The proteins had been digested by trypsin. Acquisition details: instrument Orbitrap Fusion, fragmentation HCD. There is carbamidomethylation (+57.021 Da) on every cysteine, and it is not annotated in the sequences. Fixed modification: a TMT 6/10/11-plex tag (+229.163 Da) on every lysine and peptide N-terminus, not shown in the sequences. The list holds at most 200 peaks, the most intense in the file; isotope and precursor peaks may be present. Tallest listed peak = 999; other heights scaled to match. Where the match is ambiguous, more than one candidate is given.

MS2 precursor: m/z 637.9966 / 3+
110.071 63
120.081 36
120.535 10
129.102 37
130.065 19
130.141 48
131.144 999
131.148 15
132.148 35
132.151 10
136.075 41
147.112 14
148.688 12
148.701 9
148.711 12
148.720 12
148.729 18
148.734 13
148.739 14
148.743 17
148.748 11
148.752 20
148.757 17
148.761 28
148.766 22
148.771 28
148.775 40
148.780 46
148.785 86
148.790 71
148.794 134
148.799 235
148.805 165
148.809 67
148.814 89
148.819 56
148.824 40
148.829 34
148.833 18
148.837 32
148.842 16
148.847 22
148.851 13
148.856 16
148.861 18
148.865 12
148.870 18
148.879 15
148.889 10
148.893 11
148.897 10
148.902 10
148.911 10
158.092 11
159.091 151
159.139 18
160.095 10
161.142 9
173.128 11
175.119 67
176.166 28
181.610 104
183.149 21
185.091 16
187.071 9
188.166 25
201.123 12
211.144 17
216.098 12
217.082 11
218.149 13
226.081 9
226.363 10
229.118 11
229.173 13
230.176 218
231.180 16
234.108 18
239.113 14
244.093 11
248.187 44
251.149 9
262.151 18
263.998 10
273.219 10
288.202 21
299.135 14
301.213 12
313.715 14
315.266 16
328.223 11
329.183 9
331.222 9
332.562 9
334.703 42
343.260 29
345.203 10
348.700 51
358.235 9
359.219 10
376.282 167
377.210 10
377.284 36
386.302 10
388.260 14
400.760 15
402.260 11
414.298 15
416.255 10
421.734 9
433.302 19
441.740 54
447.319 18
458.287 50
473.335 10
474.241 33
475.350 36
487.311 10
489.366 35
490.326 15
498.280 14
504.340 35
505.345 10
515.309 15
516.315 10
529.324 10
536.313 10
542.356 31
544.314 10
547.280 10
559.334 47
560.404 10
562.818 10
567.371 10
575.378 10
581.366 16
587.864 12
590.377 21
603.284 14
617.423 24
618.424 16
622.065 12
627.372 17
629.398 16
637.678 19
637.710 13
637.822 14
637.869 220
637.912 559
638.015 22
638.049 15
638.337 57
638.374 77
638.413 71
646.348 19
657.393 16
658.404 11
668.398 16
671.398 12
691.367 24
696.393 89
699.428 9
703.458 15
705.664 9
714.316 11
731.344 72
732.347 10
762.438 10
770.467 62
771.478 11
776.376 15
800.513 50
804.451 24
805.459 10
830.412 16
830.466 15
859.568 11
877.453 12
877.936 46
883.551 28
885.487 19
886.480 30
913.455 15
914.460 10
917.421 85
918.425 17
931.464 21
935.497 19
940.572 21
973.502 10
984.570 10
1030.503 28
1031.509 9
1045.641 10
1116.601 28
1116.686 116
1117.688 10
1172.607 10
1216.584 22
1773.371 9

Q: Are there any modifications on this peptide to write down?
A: No, none to report.

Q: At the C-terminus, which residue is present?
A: Residue: arginine (R).

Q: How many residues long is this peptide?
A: The peptide is 13 residues long.

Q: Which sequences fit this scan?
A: IDTHWIWQEGNQR - 99%

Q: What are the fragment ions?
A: immonium H at 110.071, tag reporter at 130.141, tag reporter at 131.144, tag reporter at 131.148, tag reporter 13C at 132.148, y1-NH3 at 158.092, immonium W at 159.091, immonium W 13C at 160.095, y1 at 175.119, a1 at 315.266, b1 at 343.260, b4²⁺ at 348.700, b5²⁺ at 441.740, b2 at 458.287, y4 at 474.241, b6²⁺ at 498.280, b3 at 559.334, y5 at 603.284, b8-H2O²⁺ at 646.348, a4 at 668.398, b4 at 696.393, y6-NH3 at 714.316, y6 at 731.344, y6 13C at 732.347, y7 at 917.421, y7 13C at 918.425, y8 at 1030.503, y8 13C at 1031.509, y9 at 1216.584

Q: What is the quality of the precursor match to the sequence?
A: theoretical_mz=637.9936; error=+4.7 ppm.

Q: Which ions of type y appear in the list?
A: y1, y4, y5, y6, y7, y8 and y9.

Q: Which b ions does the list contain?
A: b1, b2, b3, b4, b5 and b6.